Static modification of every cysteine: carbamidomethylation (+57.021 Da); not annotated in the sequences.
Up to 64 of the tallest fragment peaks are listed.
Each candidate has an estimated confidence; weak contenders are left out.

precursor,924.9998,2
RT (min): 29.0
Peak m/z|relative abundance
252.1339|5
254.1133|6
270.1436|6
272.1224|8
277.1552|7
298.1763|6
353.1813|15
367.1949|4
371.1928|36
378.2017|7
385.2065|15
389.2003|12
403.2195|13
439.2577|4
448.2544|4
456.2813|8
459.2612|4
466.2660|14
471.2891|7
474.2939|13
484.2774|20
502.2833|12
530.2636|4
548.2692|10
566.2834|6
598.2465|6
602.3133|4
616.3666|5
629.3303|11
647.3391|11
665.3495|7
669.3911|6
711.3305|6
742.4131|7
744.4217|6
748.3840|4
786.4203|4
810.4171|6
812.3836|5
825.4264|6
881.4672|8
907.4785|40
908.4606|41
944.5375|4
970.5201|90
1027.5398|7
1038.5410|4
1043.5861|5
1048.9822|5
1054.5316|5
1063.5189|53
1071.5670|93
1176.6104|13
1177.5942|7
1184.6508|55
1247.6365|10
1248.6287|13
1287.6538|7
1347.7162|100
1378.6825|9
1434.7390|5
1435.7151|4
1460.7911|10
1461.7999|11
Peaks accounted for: 616.37: y5; 744.42: y6 +Q; 970.52: y8 +PE; 1071.57: y9 +T; 1184.65: y10 +I; 1347.72: y11 +Y; 1460.79: y12 +I; 389.20: b4; 502.28: b5 +I; 665.35: b6 +Y; 1054.53: y9-NH3; 270.14: b3-H2O; 371.19: b4-H2O; 484.28: b5-H2O; 647.34: b6-H2O; 474.29: a5; 277.16: int IY; 378.20: int TIY; 403.22: int STTI; 598.25: int PEQNE; 711.33: int PEQNEL; 1461.80: y12 iso1
First choice: VSTTIYITPEQNELLK - 0.90
Formula: C83H137N19O28 | Error: -1.6 ppm | Intensity explained: 56% | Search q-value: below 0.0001 | Taxon: Myxococcus xanthus | Residues the ladder does not order: V1-T4, P9-E10, N12-K16
Looks chimeric with: TGLAQMALPYAQDAGVSR, charge 2, m/z 924.97; its peaks: 786.42: b8; 1063.52: y10; 1247.64: y12; 1378.68: y13

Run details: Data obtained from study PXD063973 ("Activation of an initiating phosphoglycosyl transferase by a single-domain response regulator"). The sample under study is from Myxococcus xanthus DK 1622. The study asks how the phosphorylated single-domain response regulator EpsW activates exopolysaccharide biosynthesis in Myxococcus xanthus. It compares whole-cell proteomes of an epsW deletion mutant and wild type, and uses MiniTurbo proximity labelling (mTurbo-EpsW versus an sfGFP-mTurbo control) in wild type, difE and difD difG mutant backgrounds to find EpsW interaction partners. Sample conditions: strain: DK1622 background; material: cells. Digestion: trypsin. Run on Orbitrap Exploris 480, fragmented with HCD.